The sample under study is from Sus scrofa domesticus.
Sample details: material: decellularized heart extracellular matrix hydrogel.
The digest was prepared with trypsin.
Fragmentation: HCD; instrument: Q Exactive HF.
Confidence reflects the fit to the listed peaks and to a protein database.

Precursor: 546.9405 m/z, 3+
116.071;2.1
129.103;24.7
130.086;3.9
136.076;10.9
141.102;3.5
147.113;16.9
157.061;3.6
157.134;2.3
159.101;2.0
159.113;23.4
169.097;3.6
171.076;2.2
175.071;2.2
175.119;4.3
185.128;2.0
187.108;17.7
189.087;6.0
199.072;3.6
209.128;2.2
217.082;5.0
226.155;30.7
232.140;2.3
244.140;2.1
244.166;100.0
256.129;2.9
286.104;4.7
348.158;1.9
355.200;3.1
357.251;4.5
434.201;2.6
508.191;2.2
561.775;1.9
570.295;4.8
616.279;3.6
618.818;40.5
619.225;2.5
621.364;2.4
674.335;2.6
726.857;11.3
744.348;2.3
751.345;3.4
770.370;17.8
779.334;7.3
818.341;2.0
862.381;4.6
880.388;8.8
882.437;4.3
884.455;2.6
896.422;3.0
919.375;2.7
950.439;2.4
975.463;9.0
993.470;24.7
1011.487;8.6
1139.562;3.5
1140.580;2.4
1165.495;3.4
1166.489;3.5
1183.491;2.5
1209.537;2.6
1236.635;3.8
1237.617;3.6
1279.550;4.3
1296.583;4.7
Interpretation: VSSEPKEC(+57.02)TYTIPK (0.99)
Mods: carbamidomethylation on C8; Elemental formula: C71H115N17O25S; Monoisotopic mass: 1637.7971 Da; Mass error: +1.6 ppm; Share of listed intensity explained: 78%; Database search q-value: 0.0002; Neutral mass: 1637.800 Da
What each peak is:
| m/z | ion |
|---|---|
| 244.166 | y2+ |
| 618.818 | y10++ |
| 226.155 | y2-H2O+ |
| 129.103 | y1-H2O+ |
| 993.470 | y8-H2O+ |
| 159.113 | a2+ |
| 770.370 | y13++ |
| 187.108 | b2+ |
| 147.113 | y1+ |
| 726.857 | y12++ |
| 136.076 | immonium Y |
| 1011.487 | y8+ |
| 189.087 | int. SE-CO |
| 217.082 | int. SE |
| 570.295 | y9++ |
| 357.251 | y3+ |
| 882.437 | y7+ |
| 130.086 | y1-NH3+ |
| 1236.635 | y10+ |
| 199.072 | int. SE-H2O |
| 157.061 | int. SS-H2O |
| 616.279 | int. PKEC(+57.02)T |
| 169.097 | b2-H2O+ |
| 1139.562 | y9+ |
| 355.200 | int. EPK |
| 256.129 | b3-H2O+ |
| 674.335 | y11-H2O++ |
| 621.364 | y5+ |
| 175.071 | int. SS |
| 561.775 | y9-NH3++ |